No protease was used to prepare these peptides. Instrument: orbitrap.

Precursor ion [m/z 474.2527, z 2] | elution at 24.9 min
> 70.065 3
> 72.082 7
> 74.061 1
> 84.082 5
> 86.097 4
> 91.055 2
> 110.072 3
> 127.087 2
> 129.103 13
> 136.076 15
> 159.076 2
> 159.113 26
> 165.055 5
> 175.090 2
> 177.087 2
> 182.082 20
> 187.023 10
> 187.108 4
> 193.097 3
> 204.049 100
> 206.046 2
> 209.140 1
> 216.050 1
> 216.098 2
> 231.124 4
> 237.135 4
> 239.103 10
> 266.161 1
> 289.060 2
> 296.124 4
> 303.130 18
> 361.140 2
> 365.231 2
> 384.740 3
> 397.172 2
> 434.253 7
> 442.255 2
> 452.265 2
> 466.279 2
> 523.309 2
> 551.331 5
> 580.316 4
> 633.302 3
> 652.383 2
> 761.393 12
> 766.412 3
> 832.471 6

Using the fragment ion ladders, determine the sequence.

Since the precursor at m/z 474.2527 has charge 2+, its neutral mass is 946.491 Da.

y series, read from the C-terminus, beginning at water plus a proton (19.018):
y1 182.082: +163.064 = Y
y2 239.103: +57.021 = G
y3 296.124: +57.021 = G
y4 397.172: +101.048 = T
y6 633.302: +236.130 = a gap (could be H + V, in either order)
y7 761.393: +128.091 = K
Going from the last y ion to the whole peptide (MH+): 186.11 = a gap (could be S + V, in either order)

Beginning at a proton (1.007), read the b ions from the N-terminus:
b2 187.108: +186.101 = a gap (could be S + V, in either order)
b4 452.265: +265.157 = a gap (could be H + K, in either order)
b5 551.331: +99.066 = V
b6 652.383: +101.052 = T
b 766.412: +114.029 = a mass that would fit N, or G + G
How far from the last b ion to MH+ minus water? 163.08 = Y

From b 452.265, y 633.302 and the neutral mass: 137.06 = H

The steps fix [186.101 Da]KHVTGGY, where a mass stands for residues that they leave open.

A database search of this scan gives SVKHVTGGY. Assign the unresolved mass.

Gap 186.101 -> SV (186.100)
Its calculated mass is 946.487 Da, and the precursor gives 946.491.

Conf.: 99%
Assignments:
182.082  y1
239.103  y2
296.124  y3
397.172  y4
633.302  y6
761.393  y7
187.108  b2
452.265  b4
551.331  b5
652.383  b6
766.412  b8
434.253  b4-H2O
159.113  a2
216.098  internal-TGG
365.231  internal-VKH
466.279  internal-KHVT
72.082  immonium V
74.061  immonium T
84.082  immonium K-NH3
110.072  immonium H
136.076  immonium Y